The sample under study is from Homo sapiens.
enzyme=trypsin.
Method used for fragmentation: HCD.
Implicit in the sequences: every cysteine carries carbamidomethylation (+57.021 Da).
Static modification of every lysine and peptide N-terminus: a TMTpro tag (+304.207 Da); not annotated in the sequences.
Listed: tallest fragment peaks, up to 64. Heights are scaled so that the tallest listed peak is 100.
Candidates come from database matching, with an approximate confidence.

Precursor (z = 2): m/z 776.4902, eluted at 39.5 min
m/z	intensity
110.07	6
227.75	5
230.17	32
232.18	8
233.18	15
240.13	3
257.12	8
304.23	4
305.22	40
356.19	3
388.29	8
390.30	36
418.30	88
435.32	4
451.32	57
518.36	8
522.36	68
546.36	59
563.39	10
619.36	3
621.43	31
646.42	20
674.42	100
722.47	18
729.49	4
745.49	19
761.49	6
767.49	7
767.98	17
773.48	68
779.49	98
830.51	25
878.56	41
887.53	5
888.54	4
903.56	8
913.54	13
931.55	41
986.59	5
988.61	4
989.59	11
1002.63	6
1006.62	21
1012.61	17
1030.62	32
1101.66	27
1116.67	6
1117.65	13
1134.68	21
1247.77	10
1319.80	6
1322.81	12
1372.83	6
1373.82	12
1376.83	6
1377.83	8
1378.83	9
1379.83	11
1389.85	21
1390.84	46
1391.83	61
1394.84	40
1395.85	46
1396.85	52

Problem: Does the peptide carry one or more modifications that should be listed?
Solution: No, none to report.

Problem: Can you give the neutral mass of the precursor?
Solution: 1550.966 Da = 2 × (m/z − 1.00728).

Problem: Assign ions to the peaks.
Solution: 451.32 -> y1 +K, 522.36 -> y2 +A, 621.43 -> y3 +V, 722.47 -> y4 +T, 779.49 -> y5 +G, 878.56 -> y6 +V, 1006.62 -> y7 +Q, 1134.68 -> y8 +Q, 418.30 -> b1 +L, 546.36 -> b2 +Q, 674.42 -> b3 +Q, 773.48 -> b4 +V, 830.51 -> b5 +G, 931.55 -> b6 +T, 1030.62 -> b7 +V, 1101.66 -> b8 +A, 761.49 -> y5-H2O, 988.61 -> y7-H2O, 989.59 -> y7-NH3, 1116.67 -> y8-H2O, 1117.65 -> y8-NH3, 913.54 -> b6-H2O, 1012.61 -> b7-H2O, 390.30 -> a1, 518.36 -> a2, 646.42 -> a3, 745.49 -> a4, 903.56 -> a6, 1002.63 -> a7, 767.49 -> precursor-H2O++, 767.98 -> precursor-NH3++, 257.12 -> int. QQ, 356.19 -> int. QQV, 305.22 -> tag ion

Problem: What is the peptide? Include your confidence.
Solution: LQQVGTVAK
ID confidence: 99%

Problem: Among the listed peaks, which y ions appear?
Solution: y1, y2, y3, y4, y5, y6, y7 and y8.

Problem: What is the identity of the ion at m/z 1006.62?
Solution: The ion at m/z 1006.62 is y7, corresponding to the last 7 residues (QVGTVAK), charge 1+.